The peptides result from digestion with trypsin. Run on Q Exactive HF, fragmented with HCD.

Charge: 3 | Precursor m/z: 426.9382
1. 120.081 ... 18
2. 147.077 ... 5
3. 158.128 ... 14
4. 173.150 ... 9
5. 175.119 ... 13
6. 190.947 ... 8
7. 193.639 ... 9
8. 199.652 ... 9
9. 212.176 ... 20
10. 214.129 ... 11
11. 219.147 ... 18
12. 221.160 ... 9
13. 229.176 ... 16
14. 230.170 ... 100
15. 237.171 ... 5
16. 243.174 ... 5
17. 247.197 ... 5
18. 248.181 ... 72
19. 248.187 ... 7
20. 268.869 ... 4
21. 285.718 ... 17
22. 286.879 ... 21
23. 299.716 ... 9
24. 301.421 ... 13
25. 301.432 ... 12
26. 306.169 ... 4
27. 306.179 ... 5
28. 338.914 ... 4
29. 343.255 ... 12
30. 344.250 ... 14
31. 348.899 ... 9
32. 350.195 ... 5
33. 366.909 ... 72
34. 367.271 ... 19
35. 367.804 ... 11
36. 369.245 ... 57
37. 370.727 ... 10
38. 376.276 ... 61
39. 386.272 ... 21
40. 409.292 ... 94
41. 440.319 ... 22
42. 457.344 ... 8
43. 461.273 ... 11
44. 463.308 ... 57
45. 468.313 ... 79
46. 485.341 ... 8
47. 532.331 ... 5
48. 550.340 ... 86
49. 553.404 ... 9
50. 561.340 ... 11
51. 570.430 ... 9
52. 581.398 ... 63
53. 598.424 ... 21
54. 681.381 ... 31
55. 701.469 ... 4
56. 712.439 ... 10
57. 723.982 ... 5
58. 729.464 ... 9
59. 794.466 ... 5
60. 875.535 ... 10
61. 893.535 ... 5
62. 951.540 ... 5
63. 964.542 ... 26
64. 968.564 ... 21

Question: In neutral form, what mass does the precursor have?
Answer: It comes to 1277.793 Da, via (m/z − 1.00728) × 3.

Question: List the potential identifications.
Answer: (+229.16)-RVLMSSK(+229.16) - very high

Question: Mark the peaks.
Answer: 193.639 is b1^2 | 230.170 is whole tag | 243.174 is b2^2 | 299.716 is b3^2 | 376.276 is y1 | 386.272 is b1 | 457.344 is a2 | 463.308 is y2 | 468.313 is b2-NH3 | 485.341 is b2 | 532.331 is y3-H2O | 550.340 is y3 | 570.430 is a3 | 581.398 is b3-NH3 | 598.424 is b3 | 681.381 is y4 | 701.469 is a4 | 712.439 is b4-NH3 | 729.464 is b4 | 794.466 is y5 | 893.535 is y6